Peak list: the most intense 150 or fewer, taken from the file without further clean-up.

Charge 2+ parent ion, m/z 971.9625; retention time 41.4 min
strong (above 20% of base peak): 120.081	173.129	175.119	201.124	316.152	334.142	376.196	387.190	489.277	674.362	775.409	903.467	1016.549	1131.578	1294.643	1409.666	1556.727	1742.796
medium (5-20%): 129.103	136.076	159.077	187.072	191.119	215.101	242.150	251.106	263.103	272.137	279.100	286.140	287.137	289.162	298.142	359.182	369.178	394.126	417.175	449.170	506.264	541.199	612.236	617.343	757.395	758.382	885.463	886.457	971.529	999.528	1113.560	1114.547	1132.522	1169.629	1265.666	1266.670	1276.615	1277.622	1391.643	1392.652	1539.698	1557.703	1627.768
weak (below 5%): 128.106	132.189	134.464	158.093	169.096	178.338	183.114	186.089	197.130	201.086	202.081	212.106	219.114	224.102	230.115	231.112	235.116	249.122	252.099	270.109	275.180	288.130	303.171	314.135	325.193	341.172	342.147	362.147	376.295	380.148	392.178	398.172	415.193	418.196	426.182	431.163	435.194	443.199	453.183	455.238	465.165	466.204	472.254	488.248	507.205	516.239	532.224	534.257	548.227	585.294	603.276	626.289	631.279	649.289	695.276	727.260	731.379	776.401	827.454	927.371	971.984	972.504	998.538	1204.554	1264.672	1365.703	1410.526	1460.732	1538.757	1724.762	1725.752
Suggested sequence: TVDAFDYDLQTGQISNR
Match probability: 0.99
Next best: none in contention
Modifications: none | Theoretical neutral mass: 1941.9068 Da | Precursor mass error: +1.9 ppm | Bond coverage: 15 of 16 | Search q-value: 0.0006 | Taxon: Mus musculus | Stretches of unproven order: T1-V2
Peak labels: [(175.119, "y1"), (289.162, "y2"), (376.196, "y3"), (489.277, "y4"), (617.343, "y5"), (674.362, "y6"), (775.409, "y7"), (903.467, "y8"), (1016.549, "y9"), (1131.578, "y10"), (1294.643, "y11"), (1409.666, "y12"), (1556.727, "y13"), (1627.768, "y14"), (1742.796, "y15"), (201.124, "b2"), (316.152, "b3"), (387.190, "b4"), (534.257, "b5"), (649.289, "b6"), (927.371, "b8"), (158.093, "y1-NH3"), (272.137, "y2-NH3"), (472.254, "y4-NH3"), (757.395, "y7-H2O"), (758.382, "y7-NH3"), (885.463, "y8-H2O"), (998.538, "y9-H2O"), (999.528, "y9-NH3"), (1113.560, "y10-H2O"), (1114.547, "y10-NH3"), (1276.615, "y11-H2O"), (1277.622, "y11-NH3"), (1391.643, "y12-H2O"), (1392.652, "y12-NH3"), (1539.698, "y13-NH3"), (183.114, "b2-H2O"), (298.142, "b3-H2O"), (369.178, "b4-H2O"), (516.239, "b5-H2O"), (631.279, "b6-H2O"), (173.129, "a2"), (506.264, "a5"), (159.077, "int(TG)"), (186.089, "int(GQ)"), (187.072, "int(DA)"), (191.119, "int(AF-CO)"), (202.081, "int(SN)"), (215.101, "int(VD)"), (219.114, "int(AF)"), (230.115, "int(QT)"), (242.150, "int(LQ)"), (251.106, "int(DY-CO)"), (263.103, "int(FD)"), (279.100, "int(DY)"), (286.140, "int(VDA)"), (287.137, "int(QTG)"), (334.142, "int(DAF)"), (394.126, "int(DYD)"), (415.193, "int(QTGQ)"), (449.170, "int(DAFD)"), (120.081, "imm(F)"), (136.076, "imm(Y)")]

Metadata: The biological material was derived from Mus musculus. The peptides come from proteins digested with trypsin. The instrument was Orbitrap Fusion Lumos, and the fragmentation method was HCD.